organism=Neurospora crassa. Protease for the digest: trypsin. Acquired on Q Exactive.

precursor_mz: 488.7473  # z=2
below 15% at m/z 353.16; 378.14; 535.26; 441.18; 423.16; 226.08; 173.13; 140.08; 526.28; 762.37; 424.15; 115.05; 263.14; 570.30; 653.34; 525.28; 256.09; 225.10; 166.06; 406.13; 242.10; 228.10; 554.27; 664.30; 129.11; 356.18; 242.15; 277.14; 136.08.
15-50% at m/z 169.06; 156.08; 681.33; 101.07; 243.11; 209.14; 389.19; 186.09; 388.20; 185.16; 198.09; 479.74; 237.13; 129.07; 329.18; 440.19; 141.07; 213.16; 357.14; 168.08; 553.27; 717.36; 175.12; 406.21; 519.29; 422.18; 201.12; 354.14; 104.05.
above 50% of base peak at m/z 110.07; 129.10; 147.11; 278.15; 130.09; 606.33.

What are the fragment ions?
129.10 -> y1-H2O | 147.11 -> y1 | 278.15 -> y2 | 130.09 -> y1-NH3 | 606.33 -> y5 | 169.06 -> b2-NH3 | 681.33 -> b7-H2O | 101.07 -> a1 | 243.11 -> b3 | 389.19 -> y3-NH3 | 186.09 -> b2 | 388.20 -> y3-H2O | 479.74 -> precursor-H2O²⁺ | 329.18 -> QSL internal | 440.19 -> b5-H2O | 168.08 -> b2-H2O | 553.27 -> b6-H2O | 717.36 -> y6-NH3 | 406.21 -> y3 | 519.29 -> y4 | 201.12 -> SL internal | 354.14 -> b4-NH3 | 104.05 -> imm M | 353.16 -> b4-H2O | 441.18 -> b5-NH3 | 226.08 -> b3-NH3 | 173.13 -> SL-CO internal | 115.05 -> GG internal | 225.10 -> b3-H2O | 242.15 -> LQ internal

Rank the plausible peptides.
QGGQSLQMK
Match confidence: near certain